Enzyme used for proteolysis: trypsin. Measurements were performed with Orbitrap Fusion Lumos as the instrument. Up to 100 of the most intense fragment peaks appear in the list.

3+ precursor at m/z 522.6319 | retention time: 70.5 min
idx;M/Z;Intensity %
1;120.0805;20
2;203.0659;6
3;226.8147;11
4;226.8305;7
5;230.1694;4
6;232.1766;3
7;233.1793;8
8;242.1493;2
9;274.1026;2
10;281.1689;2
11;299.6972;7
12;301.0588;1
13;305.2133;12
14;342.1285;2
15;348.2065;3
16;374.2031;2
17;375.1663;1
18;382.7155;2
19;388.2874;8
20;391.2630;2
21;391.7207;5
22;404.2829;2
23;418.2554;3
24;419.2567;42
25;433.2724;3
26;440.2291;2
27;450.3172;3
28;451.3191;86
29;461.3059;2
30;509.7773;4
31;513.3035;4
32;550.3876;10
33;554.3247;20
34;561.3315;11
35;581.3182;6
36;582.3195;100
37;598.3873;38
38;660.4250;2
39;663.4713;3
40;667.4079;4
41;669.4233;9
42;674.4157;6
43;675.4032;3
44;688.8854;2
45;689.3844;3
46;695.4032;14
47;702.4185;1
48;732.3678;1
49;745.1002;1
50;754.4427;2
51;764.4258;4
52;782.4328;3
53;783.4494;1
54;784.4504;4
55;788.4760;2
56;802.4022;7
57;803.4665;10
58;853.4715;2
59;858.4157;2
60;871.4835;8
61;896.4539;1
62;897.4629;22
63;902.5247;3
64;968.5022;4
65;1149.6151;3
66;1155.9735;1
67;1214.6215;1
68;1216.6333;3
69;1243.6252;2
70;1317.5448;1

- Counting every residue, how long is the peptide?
  It has 8 residues.

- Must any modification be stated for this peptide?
  Yep: a TMTpro tag on the N-terminus and a TMTpro tag on K8.

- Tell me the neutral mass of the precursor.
  1564.874 Da; that is (m/z − 1.00728) times 3.

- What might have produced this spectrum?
  (+304.21)-NYLSDAFK(+304.21)
ID confidence: 99%

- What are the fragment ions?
  y(1) at 451.32; y(2) at 598.39; y(2)^2+ at 299.70; y(3) at 669.42; y(4) at 784.45; y(5) at 871.48; b(1) at 419.26; b(2) at 582.32; b(3) at 695.40; b(4) at 782.43; b(5) at 897.46; b(6) at 968.50; y(5)-H2O at 853.47; b(4)-H2O at 764.43; a(1) at 391.26; a(2) at 554.32; a(3) at 667.41; a(4) at 754.44; internal-SD at 203.07; internal-SDA at 274.10; F immonium at 120.08; cleaved tag at 305.21
Likely also present: (+304.21)-QAGIEVLVK(+304.21), 3+, precursor 522.33. Ions: y(2) at 550.39; b(3) at 561.33; y(3) at 663.47; b(4) at 674.42; b(6) at 902.52